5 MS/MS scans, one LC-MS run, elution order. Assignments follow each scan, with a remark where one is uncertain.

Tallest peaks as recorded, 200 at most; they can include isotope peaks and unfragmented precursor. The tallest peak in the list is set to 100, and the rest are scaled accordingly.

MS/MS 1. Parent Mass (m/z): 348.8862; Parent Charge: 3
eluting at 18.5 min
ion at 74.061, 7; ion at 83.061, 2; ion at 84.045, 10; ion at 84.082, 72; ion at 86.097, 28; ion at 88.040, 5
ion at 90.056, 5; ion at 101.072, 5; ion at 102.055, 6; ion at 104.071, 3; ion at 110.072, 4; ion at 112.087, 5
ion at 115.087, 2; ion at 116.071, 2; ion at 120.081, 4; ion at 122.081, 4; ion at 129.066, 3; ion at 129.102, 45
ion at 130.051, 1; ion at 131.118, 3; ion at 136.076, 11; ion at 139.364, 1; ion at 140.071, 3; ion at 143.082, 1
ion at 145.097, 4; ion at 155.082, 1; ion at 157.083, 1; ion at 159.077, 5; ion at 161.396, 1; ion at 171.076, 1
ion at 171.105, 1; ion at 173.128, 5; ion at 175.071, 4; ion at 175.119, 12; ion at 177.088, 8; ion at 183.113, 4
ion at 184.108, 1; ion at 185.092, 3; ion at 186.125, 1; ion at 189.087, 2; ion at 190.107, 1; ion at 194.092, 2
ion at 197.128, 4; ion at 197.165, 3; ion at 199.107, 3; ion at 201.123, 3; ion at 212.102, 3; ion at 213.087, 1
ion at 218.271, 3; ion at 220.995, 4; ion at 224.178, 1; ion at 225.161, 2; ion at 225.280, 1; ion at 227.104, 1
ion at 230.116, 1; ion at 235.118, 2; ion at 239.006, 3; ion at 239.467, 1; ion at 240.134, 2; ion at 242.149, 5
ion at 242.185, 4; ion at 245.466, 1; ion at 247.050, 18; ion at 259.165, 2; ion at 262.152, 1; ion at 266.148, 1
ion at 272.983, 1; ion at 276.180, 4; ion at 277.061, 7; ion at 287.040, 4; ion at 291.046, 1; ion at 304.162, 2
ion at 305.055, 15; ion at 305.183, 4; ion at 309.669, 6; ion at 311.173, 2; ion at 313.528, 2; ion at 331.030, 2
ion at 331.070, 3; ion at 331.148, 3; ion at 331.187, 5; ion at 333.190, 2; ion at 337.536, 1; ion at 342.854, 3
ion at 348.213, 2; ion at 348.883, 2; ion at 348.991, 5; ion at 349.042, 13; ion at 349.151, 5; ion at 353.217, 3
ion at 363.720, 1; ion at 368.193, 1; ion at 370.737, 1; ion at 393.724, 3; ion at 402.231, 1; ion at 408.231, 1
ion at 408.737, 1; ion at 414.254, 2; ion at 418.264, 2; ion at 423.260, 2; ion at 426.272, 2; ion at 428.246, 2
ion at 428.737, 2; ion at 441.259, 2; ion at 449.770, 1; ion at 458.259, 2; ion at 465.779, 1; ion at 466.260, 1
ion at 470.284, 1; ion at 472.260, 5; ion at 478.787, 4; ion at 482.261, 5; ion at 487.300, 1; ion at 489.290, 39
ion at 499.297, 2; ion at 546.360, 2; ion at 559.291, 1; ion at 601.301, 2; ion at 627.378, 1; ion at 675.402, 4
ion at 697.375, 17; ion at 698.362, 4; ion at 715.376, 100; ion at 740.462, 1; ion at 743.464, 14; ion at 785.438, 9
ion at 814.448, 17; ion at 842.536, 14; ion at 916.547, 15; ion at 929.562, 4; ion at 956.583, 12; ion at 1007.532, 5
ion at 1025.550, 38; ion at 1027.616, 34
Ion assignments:
  90.056 y1+ +A
  177.088 y2+ +S
  305.183 y3+ +K
  418.264 y4+ +L
  546.360 y5+ +K
  675.402 y6+ +E
  402.231 y7++ +Q
  916.547 y8+ +L
  242.185 b2+ +KL
  499.297 b4+ +QE
  627.378 b5+ +K
  740.462 b6+ +L
  370.737 b6++
  159.077 y2-H2O+
  201.123 y4-NH3++
  785.438 y7-H2O+
  393.724 y7-NH3++
  449.770 y8-H2O++
  224.178 b2-H2O+
  225.161 b2-NH3+
  353.217 b3-NH3+
  482.261 b4-NH3+
  426.272 b7-NH3++
  348.883 parent+++
  84.045 imm. E-H2O
  84.082 imm. K-NH3
  86.097 imm. L/I
  101.072 imm. Q
  102.055 imm. E
Possible identities:
  KLQEKLKSA (90%)
Molecular formula: C46H85N13O14; Share of listed intensity explained: 25%; Protein's organism: Homo sapiens; Measured neutral mass: 1043.637 Da

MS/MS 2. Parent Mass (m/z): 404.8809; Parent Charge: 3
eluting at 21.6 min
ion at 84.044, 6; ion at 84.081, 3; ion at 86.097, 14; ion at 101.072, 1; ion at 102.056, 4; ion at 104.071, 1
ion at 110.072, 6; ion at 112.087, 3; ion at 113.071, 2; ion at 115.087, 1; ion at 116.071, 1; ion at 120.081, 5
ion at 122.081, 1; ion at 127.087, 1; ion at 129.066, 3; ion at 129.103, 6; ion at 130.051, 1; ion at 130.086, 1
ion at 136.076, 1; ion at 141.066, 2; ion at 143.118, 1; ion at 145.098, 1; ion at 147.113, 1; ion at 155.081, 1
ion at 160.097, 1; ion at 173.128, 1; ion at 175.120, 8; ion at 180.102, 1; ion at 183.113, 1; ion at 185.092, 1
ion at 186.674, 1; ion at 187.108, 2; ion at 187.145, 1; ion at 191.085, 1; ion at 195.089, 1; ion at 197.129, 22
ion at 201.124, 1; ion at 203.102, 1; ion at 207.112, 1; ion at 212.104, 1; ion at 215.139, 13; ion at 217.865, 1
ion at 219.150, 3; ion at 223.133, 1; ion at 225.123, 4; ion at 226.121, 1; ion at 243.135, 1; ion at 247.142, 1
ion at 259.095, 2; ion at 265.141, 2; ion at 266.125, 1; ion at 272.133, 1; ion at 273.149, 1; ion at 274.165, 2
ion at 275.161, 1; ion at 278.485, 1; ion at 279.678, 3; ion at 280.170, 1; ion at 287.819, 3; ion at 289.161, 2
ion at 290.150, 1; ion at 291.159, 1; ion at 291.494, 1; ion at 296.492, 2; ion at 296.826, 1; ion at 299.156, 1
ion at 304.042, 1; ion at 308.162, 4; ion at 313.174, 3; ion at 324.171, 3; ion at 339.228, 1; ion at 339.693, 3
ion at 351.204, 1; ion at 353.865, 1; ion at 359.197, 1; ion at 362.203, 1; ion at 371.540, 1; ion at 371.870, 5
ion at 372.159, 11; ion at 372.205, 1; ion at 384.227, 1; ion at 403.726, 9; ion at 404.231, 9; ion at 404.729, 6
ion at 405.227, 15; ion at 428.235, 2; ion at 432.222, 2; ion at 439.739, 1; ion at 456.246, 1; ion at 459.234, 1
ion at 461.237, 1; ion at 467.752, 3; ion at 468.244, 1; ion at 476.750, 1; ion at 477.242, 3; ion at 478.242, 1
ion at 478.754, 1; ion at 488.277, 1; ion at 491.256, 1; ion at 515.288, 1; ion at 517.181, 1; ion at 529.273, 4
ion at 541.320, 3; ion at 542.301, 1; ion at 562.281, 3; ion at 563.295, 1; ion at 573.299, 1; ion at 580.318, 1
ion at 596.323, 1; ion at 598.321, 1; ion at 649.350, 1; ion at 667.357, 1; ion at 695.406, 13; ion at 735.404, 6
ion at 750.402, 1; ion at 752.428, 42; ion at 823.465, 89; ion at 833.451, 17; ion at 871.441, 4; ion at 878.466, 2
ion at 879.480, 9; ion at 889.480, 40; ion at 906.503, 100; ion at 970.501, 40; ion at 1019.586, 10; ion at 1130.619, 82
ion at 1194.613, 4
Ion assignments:
  175.120 y1+ +R
  289.161 y2+ +N
  223.133 y3++ +R
  279.678 y4++ +L
  695.406 y5+ +H
  752.428 y6+ +G
  823.465 y7+ +A
  275.161 y7+++
  970.501 y8+ +M[+15.9949]
  324.171 y8+++
  542.301 y9++ +L
  243.135 b2+ +EL
  272.133 y2-NH3+
  428.235 y3-NH3+
  541.320 y4-NH3+
  339.693 y5-NH3++
  735.404 y6-NH3+
  906.503 y8-CH4SO+
  477.242 y8-NH3++
  1019.586 y9-CH4SO+
  225.123 b2-H2O+
  372.159 b3-H2O+
  102.056 a1+
  215.139 a2+
  101.072 internal AG-CO
  129.066 internal AG
  195.089 internal GH
  266.125 internal AGH
  84.044 imm. E-H2O
  86.097 imm. L/I
  110.072 imm. H
  112.087 imm. R-NH3
Possible identities:
  ELM[+15.9949]AGHLRNR (99%)
Molecular formula: C49H85N19O15S; Share of listed intensity explained: 55%; Protein's organism: Homo sapiens; Measured neutral mass: 1211.621 Da

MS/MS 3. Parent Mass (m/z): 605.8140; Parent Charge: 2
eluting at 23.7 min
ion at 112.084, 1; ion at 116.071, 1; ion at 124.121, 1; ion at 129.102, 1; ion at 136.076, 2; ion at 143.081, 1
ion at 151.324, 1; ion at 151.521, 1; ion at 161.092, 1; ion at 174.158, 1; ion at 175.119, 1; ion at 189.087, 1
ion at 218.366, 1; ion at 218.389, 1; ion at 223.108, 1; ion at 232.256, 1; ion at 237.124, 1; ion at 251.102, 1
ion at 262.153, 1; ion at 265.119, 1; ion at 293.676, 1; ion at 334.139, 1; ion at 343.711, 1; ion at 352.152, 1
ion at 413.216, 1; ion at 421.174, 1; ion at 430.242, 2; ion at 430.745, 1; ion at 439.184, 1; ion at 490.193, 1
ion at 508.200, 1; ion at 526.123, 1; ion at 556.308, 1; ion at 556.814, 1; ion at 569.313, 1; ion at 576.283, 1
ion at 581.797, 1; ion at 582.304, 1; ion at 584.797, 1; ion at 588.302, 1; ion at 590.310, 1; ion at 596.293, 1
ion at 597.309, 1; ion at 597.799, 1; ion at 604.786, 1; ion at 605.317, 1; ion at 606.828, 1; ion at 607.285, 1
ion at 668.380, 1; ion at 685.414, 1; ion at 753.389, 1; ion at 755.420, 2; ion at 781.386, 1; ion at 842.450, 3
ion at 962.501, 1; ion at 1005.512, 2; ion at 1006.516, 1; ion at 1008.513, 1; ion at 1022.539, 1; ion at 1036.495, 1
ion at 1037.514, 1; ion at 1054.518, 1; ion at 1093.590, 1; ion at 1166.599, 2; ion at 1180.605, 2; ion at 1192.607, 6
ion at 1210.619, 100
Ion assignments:
  175.119 y1+ +R
  262.153 y2+ +S
  430.242 y4+ +PA
  293.676 y5++ +R
  685.414 y6+ +V
  1022.539 y9+ +YSS
  189.087 b2+ +ST
  352.152 b3+ +Y
  439.184 b4+ +S
  781.386 b7+ +SVR
  1036.495 b10+ +PAS
  413.216 y4-NH3+
  569.313 y5-NH3+
  668.380 y6-NH3+
  755.420 y7-NH3+
  842.450 y8-NH3+
  1005.512 y9-NH3+
  334.139 b3-H2O+
  421.174 b4-H2O+
  508.200 b5-H2O+
  161.092 a2+
  753.389 a7+
  1008.513 a10+
  597.309 parent-NH3++
  1210.619 parent+
  136.076 imm. Y
  1006.516 y9-NH3+ iso1
Possible identities:
  STYSSVRPASR (60%)
Measured neutral mass: 1209.613 Da

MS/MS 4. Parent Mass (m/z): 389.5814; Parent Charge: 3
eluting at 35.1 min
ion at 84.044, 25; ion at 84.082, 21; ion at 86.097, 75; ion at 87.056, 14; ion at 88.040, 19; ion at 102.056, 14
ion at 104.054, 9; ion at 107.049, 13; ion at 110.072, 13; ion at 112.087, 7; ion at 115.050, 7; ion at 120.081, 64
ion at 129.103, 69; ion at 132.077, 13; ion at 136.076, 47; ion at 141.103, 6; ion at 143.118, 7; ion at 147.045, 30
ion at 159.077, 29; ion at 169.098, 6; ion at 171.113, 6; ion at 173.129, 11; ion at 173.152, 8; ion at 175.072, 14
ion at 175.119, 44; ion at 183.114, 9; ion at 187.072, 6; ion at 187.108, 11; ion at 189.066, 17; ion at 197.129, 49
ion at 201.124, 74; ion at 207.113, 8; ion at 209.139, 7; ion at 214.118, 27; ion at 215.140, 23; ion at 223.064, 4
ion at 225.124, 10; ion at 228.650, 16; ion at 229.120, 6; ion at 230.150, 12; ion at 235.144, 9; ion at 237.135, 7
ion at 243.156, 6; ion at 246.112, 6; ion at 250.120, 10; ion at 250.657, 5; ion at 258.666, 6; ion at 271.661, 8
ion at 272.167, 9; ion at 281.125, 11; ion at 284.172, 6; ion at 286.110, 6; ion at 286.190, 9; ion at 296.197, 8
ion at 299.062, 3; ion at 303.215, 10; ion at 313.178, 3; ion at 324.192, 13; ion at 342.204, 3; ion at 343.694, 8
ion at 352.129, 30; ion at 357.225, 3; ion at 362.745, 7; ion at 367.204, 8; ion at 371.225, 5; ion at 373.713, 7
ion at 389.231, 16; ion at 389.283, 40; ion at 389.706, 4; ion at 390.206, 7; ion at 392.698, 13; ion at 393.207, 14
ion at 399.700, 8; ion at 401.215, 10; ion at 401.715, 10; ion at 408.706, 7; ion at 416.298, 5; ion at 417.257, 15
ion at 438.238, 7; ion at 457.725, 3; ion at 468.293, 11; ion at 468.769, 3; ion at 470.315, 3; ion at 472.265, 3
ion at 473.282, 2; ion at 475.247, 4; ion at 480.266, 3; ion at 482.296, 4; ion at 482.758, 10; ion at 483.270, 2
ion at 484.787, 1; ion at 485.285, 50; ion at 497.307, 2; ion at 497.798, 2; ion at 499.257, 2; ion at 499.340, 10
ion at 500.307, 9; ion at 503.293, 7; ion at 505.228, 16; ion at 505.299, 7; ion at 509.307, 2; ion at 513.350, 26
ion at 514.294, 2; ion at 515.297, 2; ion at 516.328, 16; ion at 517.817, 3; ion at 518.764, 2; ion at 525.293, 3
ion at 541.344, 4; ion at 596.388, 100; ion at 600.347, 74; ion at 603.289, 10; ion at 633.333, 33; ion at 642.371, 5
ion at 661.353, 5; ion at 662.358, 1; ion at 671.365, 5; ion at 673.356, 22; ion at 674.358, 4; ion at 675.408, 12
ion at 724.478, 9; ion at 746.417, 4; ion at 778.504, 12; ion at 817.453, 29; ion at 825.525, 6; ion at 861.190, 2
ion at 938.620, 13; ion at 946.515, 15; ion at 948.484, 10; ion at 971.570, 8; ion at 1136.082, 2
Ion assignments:
  303.215 y2+ +RK
  499.340 y4+ +PV
  596.388 y5+ +P
  724.478 y6+ +K
  362.745 y6++
  825.525 y7+ +T
  938.620 y8+ +I
  229.120 b2+ +DI
  342.204 b3+ +I
  129.103 y1-H2O+
  286.190 y2-NH3+
  324.192 b3-H2O+
  88.040 a1+
  201.124 a2+
  84.082 imm. K-NH3
  86.097 imm. L/I
  112.087 imm. R-NH3
Possible identities:
  DIITKPPVRK (95%)
Molecular formula: C53H95N15O14; Share of listed intensity explained: 25%; Protein's organism: Homo sapiens; Measured neutral mass: 1165.722 Da

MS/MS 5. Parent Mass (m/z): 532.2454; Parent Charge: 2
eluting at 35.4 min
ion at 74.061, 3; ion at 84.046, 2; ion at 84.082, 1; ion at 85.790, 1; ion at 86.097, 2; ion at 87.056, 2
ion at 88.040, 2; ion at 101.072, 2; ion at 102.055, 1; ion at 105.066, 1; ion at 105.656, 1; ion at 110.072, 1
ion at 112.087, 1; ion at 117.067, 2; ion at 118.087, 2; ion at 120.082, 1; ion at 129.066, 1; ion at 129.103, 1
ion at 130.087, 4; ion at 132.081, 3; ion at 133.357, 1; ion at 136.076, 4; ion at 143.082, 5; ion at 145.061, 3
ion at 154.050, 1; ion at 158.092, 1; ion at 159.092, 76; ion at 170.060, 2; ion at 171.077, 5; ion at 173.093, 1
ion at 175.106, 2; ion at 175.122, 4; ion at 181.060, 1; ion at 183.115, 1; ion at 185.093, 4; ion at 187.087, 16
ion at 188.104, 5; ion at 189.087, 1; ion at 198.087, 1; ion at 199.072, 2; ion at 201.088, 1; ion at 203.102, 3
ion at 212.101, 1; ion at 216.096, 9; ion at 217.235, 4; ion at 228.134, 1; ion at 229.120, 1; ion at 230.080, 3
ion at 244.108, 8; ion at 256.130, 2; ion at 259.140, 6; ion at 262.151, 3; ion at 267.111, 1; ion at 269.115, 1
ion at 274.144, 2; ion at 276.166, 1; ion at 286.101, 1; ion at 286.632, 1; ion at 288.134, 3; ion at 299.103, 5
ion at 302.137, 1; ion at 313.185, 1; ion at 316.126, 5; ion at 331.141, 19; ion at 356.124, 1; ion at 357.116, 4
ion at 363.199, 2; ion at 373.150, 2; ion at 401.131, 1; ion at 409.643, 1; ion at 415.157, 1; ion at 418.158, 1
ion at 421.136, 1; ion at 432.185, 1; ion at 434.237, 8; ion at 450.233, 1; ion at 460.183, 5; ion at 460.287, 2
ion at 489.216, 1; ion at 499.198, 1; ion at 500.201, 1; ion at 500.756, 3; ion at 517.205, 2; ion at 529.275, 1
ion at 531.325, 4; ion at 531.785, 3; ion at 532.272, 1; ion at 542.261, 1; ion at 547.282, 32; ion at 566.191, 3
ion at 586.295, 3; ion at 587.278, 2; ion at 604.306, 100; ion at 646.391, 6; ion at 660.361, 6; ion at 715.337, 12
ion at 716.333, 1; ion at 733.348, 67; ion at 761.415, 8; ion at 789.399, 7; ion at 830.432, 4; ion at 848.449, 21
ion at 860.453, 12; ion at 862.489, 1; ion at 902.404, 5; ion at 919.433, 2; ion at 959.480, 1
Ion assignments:
  175.122 y1+ +R
  262.151 y2+ +S
  363.199 y3+ +T
  450.233 y4+ +S
  547.282 y5+ +P
  274.144 y5++
  604.306 y6+ +G
  733.348 y7+ +E
  919.433 y8+ +W
  145.061 b2+ +SG
  331.141 b3+ +W
  460.183 b4+ +E
  517.205 b5+ +G
  158.092 y1-NH3+
  529.275 y5-H2O+
  586.295 y6-H2O+
  587.278 y6-NH3+
  715.337 y7-H2O+
  902.404 y8-NH3+
  499.198 b5-H2O+
  117.067 a2+
  432.185 a4+
  171.077 internal ST-H2O
  185.093 internal PS
  189.087 internal ST
  244.108 internal GW
  373.150 internal GWE
  74.061 imm. T
  84.046 imm. E-H2O
  102.055 imm. E
  112.087 imm. R-NH3
  159.092 imm. W
  500.201 b5-H2O+ iso1
Possible identities:
  SGWEGPSTSR (99%)
Molecular formula: C44H66N14O17; Share of listed intensity explained: 63%; Protein's organism: Homo sapiens; Measured neutral mass: 1062.476 Da

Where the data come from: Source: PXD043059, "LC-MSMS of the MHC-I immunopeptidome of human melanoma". Sampled organism(s): Homo sapiens. Recorded for this sample: extract: MHC class I immunoprecipitated peptides. Enzyme field: none; sample not digested. The spectra were recorded on orbitrap.